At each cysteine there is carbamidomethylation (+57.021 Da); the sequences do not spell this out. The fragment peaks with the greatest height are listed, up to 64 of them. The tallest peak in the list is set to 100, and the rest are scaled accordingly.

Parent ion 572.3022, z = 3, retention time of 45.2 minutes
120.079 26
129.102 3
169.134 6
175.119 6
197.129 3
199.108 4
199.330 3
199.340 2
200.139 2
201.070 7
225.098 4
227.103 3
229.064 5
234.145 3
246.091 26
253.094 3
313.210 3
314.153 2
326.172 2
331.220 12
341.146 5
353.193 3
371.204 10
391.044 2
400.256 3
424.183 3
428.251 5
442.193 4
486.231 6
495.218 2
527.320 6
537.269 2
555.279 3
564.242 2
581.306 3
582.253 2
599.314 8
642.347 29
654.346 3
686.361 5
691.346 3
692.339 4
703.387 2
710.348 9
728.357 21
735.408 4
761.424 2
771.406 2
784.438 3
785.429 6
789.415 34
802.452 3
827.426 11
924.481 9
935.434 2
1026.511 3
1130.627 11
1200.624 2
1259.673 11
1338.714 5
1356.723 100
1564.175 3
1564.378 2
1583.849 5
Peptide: MNIPENTIVLSGDRR [near certain]
Precursor error: +0.9 ppm | Matched intensity: 47% | Backbone bonds with an ion: 9 of 14 | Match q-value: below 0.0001 | Observed mass: 1713.885 Da | Residues the ladder does not order: N6-I8, L10-D13
Ion assignments:
120.079 26 n/a
129.102 3 n/a
169.134 6 n/a
175.119 6 y1
197.129 3 n/a
199.108 4 internal PE-CO
199.330 3 n/a
199.340 2 n/a
200.139 2 n/a
201.070 7 n/a
225.098 4 n/a
227.103 3 internal PE
229.064 5 b2-NH3
234.145 3 n/a
246.091 26 b2
253.094 3 n/a
313.210 3 y2-H2O
314.153 2 n/a
326.172 2 n/a
331.220 12 y2
341.146 5 internal PEN
353.193 3 n/a
371.204 10 n/a
391.044 2 n/a
400.256 3 n/a
424.183 3 n/a
428.251 5 n/a
442.193 4 internal PENT
486.231 6 n/a
495.218 2 n/a
527.320 6 n/a
537.269 2 n/a
555.279 3 internal PENTI
564.242 2 n/a
581.306 3 n/a
582.253 2 n/a
599.314 8 n/a
642.347 29 n/a
654.346 3 internal PENTIV
686.361 5 y6-NH3
691.346 3 n/a
692.339 4 n/a
703.387 2 y6
710.348 9 n/a
728.357 21 n/a
735.408 4 y13++
761.424 2 n/a
771.406 2 n/a
784.438 3 y7-H2O
785.429 6 y7-NH3
789.415 34 n/a
802.452 3 y7
827.426 11 n/a
924.481 9 n/a
935.434 2 n/a
1026.511 3 n/a
1130.627 11 y10
1200.624 2 n/a
1259.673 11 y11
1338.714 5 y12-H2O
1356.723 100 y12
1564.175 3 n/a
1564.378 2 n/a
1583.849 5 y14
Likely interfering peptide: KGEIVDFPVEIDHSK (3+, m/z 571.63): y2 234.145, y3 371.204, b4 428.251, y4 486.231, b5 527.320, y5 599.314, b6 642.347, y6 728.357, b7 789.415, y7 827.426, y8 924.481

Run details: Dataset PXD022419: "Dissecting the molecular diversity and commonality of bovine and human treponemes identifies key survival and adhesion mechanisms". Digestion of the proteins employed trypsin. Spectra were acquired on Q Exactive.